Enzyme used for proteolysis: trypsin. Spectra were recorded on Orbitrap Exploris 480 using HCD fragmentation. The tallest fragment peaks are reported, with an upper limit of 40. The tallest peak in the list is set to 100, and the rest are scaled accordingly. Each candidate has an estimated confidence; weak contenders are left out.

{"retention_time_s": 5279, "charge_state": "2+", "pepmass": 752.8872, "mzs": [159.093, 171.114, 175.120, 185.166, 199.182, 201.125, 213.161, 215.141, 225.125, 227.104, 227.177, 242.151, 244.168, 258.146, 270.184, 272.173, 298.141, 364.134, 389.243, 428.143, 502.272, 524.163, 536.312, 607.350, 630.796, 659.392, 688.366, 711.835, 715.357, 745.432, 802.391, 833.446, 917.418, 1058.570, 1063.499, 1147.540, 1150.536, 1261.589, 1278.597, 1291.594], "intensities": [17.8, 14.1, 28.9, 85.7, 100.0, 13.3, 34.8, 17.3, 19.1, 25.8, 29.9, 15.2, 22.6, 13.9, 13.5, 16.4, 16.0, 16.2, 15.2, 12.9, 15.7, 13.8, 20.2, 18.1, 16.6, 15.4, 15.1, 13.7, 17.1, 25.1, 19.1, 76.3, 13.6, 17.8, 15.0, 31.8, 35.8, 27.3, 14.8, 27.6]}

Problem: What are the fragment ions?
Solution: y_3+ +LEK 389.243 | y_4+ +F 536.312 | y_5+ +A 607.350 | y_7+ +PE 833.446 | y_9+ +DD 1063.499 | y_10+ +S 1150.536 | y_11+ +Q 1278.597 | b_2+ +LI 227.177 | y_2-H2O+ 258.146 | y_11-H2O++ 630.796 | a_2+ 199.182 | internal PEA 298.141

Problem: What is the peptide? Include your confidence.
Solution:
* LIQSDDPEAFLEK	99%

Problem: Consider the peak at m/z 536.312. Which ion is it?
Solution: The signal at m/z 536.312 is annotated y_4+: the last 4 residues (FLEK), charge 1+.

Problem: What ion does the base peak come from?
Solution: The annotation at m/z 199.182 is a_2+, which stands for the first 2 residues (LI), charge 1+, minus CO.

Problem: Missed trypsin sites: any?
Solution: No, none.

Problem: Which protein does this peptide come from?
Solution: Uncharacterized protein (A0A8R2HTL0), residues 329 to 341.